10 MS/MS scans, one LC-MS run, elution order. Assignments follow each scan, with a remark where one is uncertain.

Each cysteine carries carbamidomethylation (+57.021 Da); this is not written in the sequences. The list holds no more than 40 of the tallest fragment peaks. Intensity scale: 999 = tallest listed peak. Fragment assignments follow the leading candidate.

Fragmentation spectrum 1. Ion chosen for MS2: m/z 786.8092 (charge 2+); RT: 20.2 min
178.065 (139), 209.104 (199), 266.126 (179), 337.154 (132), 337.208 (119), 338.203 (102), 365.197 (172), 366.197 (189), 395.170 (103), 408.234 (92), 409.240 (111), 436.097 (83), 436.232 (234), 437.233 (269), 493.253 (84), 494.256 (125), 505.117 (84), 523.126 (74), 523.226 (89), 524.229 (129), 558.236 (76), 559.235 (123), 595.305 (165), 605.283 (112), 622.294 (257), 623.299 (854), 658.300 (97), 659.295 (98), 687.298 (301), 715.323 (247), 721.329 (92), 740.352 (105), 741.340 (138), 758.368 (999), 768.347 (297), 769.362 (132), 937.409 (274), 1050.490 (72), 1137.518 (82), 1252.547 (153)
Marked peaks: y_6 721.329, y_8 937.409, y_9 1050.490, y_10 1137.518, y_11 1252.547, b_3 436.097, b_4 523.126, b_4-H2O 505.117
Likeliest peptide: CCDSISESNMVDR (0.90)
Neutral mass: 1571.604 Da

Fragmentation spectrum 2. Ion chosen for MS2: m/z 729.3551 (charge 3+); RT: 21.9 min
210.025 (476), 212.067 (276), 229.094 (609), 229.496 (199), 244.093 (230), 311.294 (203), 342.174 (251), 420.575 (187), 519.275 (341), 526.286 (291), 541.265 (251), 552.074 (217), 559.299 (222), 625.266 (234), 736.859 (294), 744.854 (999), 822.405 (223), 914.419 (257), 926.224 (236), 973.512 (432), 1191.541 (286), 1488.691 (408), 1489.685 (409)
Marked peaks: y_10 1191.541, y_13 1488.691, y_13^2 744.854, b_2 229.094, b_3 342.174, y_16-NH3^2 914.419, b_2-NH3 212.067, internal-EN 244.093, internal-PSIEN 541.265, y_13 isotope 1489.685
Likeliest peptide: NNIENIPSIENKESNNNSR (0.60)
Neutral mass: 2185.043 Da

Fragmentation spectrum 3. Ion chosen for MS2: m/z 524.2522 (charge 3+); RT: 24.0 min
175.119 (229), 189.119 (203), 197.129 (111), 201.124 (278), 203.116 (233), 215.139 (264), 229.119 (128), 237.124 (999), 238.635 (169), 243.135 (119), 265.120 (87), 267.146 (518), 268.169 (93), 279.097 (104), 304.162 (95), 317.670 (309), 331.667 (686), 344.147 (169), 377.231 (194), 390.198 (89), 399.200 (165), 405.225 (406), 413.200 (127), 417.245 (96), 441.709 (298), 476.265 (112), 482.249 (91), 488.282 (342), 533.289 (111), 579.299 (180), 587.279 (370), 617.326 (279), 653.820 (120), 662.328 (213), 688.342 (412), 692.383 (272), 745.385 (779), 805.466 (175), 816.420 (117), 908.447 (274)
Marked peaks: y_5 587.279, y_7 816.420, y_8^2 482.249, y_11^2 653.820, b_2 265.120, a_2 237.124
Likeliest peptide: TYDLDFKTPNNDK (0.90)
Neutral mass: 1569.735 Da

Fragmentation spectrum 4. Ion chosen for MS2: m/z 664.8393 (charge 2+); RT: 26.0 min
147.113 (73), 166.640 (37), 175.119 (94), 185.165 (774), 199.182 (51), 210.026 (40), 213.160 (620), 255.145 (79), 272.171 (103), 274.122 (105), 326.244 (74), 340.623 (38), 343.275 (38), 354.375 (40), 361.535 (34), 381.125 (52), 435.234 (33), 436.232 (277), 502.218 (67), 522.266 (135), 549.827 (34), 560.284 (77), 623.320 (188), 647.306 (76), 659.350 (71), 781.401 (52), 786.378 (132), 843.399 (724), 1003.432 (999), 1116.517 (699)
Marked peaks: y_1 175.119, y_2 272.171, y_3 435.234, y_4 522.266, y_5 623.320, y_6 786.378, y_7 843.399, y_8 1003.432, y_8^2 502.218, y_9 1116.517, b_2 213.160, b_3 326.244, y_2-NH3 255.145, a_2 185.165, internal-IC 274.122, internal-CGY 381.125
Likeliest peptide: VIICGYTSYPR (0.99)
Neutral mass: 1327.664 Da

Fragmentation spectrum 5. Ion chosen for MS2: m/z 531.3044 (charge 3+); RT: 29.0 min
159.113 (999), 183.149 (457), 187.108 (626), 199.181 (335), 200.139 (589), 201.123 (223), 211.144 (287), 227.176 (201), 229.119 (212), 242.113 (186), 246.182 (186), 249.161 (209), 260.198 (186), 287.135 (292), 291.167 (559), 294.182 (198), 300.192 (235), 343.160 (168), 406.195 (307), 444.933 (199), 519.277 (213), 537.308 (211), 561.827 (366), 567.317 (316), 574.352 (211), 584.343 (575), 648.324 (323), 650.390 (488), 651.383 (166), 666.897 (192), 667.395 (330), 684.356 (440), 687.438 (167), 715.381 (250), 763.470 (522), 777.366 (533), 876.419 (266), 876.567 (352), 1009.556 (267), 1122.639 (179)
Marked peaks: y_2 260.198, y_8 1009.556, y_9 1122.639, y_9^2 561.827, y_11^2 666.897, y_11^3 444.933, b_3-H2O 242.113
Likeliest peptide: GTTPILSEKIEYIK (0.90)
Neutral mass: 1590.891 Da
Likely co-fragmented peptide: KIDNLMVEELDGSK, 3+, precursor 530.94. Ions: y_3 291.167, y_4 406.195, y_5 519.277, b_5 584.343, y_6 648.324, b_6 715.381, y_7 777.366

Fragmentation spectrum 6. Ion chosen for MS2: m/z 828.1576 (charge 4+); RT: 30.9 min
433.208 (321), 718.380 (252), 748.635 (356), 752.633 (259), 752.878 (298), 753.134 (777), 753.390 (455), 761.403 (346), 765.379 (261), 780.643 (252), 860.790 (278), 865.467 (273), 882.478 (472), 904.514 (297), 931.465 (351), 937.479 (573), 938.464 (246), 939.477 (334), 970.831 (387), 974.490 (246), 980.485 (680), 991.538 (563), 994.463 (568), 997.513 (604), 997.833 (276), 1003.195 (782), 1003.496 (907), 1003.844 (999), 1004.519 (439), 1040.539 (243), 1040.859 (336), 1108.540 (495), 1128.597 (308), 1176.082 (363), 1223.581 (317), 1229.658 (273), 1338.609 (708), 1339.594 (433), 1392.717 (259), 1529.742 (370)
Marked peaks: y_9 904.514, y_10 991.538, y_11 1128.597, y_12 1229.658, y_13 1392.717, y_17^2 939.477, y_26^3 970.831, y_27^4 752.633, y_27^4 isotope 752.878, y_27^4 2nd isotope 753.134, y_27^4 3rd isotope 753.390
Likeliest peptide: [Acetyl]-MEPTTETKTEEIDLEKYTHSGSIANTTLK (0.90)
Neutral mass: 3308.601 Da

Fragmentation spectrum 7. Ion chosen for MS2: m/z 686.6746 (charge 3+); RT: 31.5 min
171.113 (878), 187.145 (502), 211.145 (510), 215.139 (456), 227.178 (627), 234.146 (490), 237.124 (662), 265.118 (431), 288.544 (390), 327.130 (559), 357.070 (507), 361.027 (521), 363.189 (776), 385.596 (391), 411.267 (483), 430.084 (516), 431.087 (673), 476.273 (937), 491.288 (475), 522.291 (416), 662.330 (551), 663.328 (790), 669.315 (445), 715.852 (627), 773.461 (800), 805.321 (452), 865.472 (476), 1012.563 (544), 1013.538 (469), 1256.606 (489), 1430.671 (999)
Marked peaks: y_2 234.146, y_3 363.189, y_4 491.288, y_7 865.472, y_8 1012.563, y_10 1256.606, y_12 1430.671, y_12^2 715.852, b_2 171.113, y_11-H2O^2 663.328
Likeliest peptide: GIENTISSDEFFNIKESK (0.90)
Neutral mass: 2057.002 Da

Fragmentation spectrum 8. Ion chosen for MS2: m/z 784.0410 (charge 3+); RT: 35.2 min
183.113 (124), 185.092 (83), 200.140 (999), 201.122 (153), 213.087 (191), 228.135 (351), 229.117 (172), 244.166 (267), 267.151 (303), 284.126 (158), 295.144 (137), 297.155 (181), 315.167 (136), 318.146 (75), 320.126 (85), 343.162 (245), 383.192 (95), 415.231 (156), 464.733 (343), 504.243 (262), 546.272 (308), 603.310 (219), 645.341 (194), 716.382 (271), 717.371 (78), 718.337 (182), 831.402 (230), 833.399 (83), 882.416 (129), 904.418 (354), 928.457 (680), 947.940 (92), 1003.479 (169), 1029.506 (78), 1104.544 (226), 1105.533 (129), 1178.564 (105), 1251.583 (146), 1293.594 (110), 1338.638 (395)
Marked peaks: y_10 1178.564, y_11 1293.594, y_15^2 882.416, y_16^2 947.940, b_2 229.117, b_3 343.162, a_2 201.122, a_3 315.167
Likeliest peptide: IDNLMVEELDGSKNEWGWSK (0.90)
Neutral mass: 2349.101 Da
Likely co-fragmented peptide: NISFTVWDVGGQDK, 2+, precursor 783.38. Ions: b_2 228.135, y_5 504.243, y_6 603.310, y_7 718.337, y_8 904.418, y_12 1338.638

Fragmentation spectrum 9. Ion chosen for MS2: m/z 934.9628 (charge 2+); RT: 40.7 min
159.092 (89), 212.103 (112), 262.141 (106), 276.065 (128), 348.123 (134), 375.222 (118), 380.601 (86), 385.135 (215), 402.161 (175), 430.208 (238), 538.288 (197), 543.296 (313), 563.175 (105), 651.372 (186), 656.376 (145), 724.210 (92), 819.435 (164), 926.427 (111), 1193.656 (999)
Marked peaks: y_2 262.141, y_3 375.222, y_4 538.288, y_5 651.372, y_10 1193.656, b_5 563.175, b_4-H2O 385.135, internal-PN 212.103, internal-DC 276.065, internal-PNFA 430.208, internal-PNFAI 543.296, internal-PNFAII 656.376
Likeliest peptide: ESADCIPNFAIIYLDK (0.90)
Neutral mass: 1867.911 Da

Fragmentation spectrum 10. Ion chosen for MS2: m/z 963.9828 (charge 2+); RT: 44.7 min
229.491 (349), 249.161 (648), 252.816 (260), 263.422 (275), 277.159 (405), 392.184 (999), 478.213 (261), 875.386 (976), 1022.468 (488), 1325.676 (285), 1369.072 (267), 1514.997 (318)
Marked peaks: y_4 478.213, y_7 875.386, y_8 1022.468, b_2 277.159, b_3 392.184, a_2 249.161
Likeliest peptide: YIDIVTSLFPNWKDSE (0.90)
Neutral mass: 1925.951 Da

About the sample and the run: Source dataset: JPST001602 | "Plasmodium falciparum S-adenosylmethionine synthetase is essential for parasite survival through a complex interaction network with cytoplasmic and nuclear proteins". Sample details: organism: Plasmodium falciparum; strain: NF54; extract: streptavidin pull-down of biotinylated proteins; method: nanoLC-MS/MS Orbitrap Exploris 480 DDA positive mode. Protease: trypsin. The fragmentation method was HCD.